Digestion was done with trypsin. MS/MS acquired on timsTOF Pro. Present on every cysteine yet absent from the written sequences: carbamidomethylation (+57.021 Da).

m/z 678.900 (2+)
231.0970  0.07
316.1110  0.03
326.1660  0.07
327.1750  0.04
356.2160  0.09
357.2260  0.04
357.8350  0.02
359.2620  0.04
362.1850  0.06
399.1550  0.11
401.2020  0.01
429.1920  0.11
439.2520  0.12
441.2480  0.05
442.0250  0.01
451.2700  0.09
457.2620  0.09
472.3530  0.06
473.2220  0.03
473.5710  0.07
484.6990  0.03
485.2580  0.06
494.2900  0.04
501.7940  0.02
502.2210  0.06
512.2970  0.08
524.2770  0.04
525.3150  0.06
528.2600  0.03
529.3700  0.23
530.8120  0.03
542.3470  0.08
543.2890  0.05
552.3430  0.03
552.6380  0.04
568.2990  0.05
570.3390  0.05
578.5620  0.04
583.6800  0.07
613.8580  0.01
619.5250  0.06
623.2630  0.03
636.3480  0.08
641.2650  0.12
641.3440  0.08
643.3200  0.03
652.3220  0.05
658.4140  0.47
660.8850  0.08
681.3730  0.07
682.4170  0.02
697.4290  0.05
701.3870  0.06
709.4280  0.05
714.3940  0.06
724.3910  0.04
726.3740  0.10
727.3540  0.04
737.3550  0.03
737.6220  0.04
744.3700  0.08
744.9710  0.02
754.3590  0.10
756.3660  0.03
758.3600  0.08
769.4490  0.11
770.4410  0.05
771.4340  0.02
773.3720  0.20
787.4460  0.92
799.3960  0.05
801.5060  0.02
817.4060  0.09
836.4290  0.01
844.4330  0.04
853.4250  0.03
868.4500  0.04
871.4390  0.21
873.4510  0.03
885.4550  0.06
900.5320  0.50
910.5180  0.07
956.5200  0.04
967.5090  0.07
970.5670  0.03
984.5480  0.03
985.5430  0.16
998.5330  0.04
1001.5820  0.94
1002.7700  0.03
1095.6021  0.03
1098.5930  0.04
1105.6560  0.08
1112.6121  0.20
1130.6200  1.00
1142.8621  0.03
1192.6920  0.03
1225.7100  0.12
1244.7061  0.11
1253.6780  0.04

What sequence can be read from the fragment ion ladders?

The neutral mass calculated from the precursor m/z 678.900 and charge 2+ is 1355.785 Da.

y series, read from the C-terminus, beginning at water plus a proton (19.018):
y 359.2620: +340.2442 = a gap of unknown composition
y 529.3700: +170.1080 = a gap, perhaps A + V, or G + L/I
y 658.4140: +129.0440 = E
y 787.4460: +129.0320 = E
y 900.5320: +113.0860 = L/I
y 1001.5820: +101.0500 = T
y 1130.6200: +129.0380 = E
From the final y ion to the full peptide (MH+): 226.17 = perhaps L/I + L/I

Here is the b series, read from the N-terminus and starting from a proton (1.007):
b 356.2160: +355.2087 = a gap of unknown composition
b 457.2620: +101.0460 = T
b 570.3390: +113.0770 = L/I
b 885.4550: +315.1160 = a gap, perhaps E + W
b 998.5330: +113.0780 = L/I
The whole peptide (MH+ - H2O) lies 340.25 above the last b ion, matching a gap of unknown composition

From b 885.4550, y 529.3700 and the neutral mass: 57.03 = G

Putting the steps together: [gap 226.17]ETLEEGL[gap 340.2442]. This is not a full sequence. Leu and Ile weigh the same, so both are written L.

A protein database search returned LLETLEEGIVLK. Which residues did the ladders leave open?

- LL: calculated 226.168, observed 226.17
- VLK: calculated 340.247, observed 340.2442
Calculated mass 1355.791 Da; observed 1355.785 Da.

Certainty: 0.99
Assigned peaks: y3 359.2620 | y5 529.3700 | y6 658.4140 | y7 787.4460 | y8 900.5320 | y9 1001.5820 | y10 1130.6200 | b3 356.2160 | b4 457.2620 | b5 570.3390 | b8 885.4550 | b9 998.5330 | y7-18 769.4490 | y9-17 984.5480 | y10-18 1112.6121 | b4-18 439.2520 | b6-18 681.3730 | a5 542.3470 | internal ET 231.0970 | internal EEG 316.1110 | internal LEEG 429.1920 | internal ETLE 473.2220